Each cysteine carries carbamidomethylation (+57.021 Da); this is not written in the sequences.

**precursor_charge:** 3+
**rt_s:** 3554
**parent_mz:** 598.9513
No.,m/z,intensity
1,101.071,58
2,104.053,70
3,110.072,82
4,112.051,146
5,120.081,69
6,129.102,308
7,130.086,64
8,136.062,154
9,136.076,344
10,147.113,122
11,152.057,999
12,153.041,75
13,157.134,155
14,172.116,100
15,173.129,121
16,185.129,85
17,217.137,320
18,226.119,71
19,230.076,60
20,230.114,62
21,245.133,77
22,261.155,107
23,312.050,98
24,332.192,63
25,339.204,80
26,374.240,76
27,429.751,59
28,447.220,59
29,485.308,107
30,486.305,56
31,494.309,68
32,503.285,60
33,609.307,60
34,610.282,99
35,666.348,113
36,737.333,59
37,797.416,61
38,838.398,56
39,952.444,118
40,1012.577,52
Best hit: YKMEQGYTQYEINK
Probability: 90%
Mods: none; Monoisotopic mass: 1793.8294 Da; Intensity explained: 28%; Cleavages seen: 6 of 13; Protein match: Carboxy-S-adenosyl-L-methionine synthase (cmoA, A0AAI8QGZ3); Location: 190-203; Observed mass: 1793.832 Da
Ion assignments: 101.07 Q immonium, 104.05 M immonium, 129.10 y1-H2O, 130.09 y1-NH3, 136.08 Y immonium, 147.11 y1, 261.16 y2, 374.24 y3, 503.29 y4, 666.35 y5, 737.33 b6

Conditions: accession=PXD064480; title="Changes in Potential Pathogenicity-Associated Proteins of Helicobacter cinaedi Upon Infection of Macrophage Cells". The biological material was derived from Helicobacter cinaedi CCUG 18818 = ATCC BAA-847. Sample details: strain: ATCC BAA-847. The digestion used trypsin. MS used: Q Exactive HF.